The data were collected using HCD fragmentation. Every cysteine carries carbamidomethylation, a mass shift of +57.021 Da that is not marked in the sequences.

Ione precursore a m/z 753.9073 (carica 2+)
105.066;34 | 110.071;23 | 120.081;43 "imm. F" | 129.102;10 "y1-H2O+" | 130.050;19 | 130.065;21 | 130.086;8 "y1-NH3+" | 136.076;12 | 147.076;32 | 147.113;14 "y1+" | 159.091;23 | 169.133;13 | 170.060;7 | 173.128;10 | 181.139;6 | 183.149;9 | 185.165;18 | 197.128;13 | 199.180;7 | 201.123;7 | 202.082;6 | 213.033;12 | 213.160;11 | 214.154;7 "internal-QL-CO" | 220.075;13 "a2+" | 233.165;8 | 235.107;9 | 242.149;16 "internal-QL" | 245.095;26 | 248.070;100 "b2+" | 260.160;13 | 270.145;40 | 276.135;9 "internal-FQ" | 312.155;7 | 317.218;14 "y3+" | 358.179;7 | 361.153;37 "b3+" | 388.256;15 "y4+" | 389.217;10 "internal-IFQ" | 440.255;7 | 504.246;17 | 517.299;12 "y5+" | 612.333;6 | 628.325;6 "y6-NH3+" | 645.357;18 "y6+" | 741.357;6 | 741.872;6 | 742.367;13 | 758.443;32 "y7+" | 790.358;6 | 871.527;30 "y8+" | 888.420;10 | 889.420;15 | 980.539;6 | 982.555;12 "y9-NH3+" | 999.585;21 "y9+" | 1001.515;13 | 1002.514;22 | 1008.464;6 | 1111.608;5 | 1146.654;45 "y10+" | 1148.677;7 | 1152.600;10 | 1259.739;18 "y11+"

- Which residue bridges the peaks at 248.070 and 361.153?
  Gap: 113.083 | Match: leucine or isoleucine (L/I) | Residue mass: 113.084

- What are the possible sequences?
  SCIFQLLQEAGIK (0.99)